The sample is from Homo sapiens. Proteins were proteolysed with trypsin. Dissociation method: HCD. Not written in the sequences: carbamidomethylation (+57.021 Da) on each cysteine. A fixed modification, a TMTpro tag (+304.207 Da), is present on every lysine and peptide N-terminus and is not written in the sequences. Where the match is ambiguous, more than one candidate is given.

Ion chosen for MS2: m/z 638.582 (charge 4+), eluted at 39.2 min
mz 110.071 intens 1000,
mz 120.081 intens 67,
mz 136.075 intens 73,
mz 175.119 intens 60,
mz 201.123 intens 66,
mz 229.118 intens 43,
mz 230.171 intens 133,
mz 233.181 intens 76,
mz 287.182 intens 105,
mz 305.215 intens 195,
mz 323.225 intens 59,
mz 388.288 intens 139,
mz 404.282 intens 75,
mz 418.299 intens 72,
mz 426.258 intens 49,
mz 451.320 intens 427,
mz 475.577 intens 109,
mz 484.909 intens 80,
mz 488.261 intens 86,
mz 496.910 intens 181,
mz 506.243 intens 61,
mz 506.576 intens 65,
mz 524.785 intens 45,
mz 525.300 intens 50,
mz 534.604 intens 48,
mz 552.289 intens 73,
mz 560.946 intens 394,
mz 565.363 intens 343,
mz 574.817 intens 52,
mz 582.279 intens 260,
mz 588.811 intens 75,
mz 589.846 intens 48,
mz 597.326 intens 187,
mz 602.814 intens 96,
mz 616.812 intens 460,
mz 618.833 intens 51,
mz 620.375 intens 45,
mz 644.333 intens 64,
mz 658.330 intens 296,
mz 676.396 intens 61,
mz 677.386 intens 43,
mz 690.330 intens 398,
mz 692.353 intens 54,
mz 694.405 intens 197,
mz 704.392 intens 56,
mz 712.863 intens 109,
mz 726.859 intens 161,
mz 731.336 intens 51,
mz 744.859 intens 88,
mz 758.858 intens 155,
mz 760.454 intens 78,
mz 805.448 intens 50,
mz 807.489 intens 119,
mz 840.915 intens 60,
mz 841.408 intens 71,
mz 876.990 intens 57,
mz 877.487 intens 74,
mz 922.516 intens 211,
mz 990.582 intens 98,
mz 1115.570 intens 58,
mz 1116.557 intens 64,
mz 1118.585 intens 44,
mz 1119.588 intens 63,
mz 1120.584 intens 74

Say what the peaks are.
451.32 = y1 +K, 565.36 = y2 +N, 694.41 = y3 +E, 807.49 = y4 +L, 922.52 = y5 +D, 404.28 = b1 +V, 704.39 = b4 +AND, 488.26 = b6^2 +RD, 552.29 = b7^2 +Q, 616.81 = b8^2 +E, 690.33 = b9^2 +M(ox), 758.86 = b10^2 +H, 506.24 = b10^3, 582.28 = b12^3 +ID, 676.40 = y3-H2O, 201.12 = int(ID-CO), 229.12 = int(ID), 110.07 = immonium H, 305.22 = whole tag, 506.58 = b10^3 iso1

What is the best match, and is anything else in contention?
1) VANDRDQEM(ox)HIDLENK, secure, 99%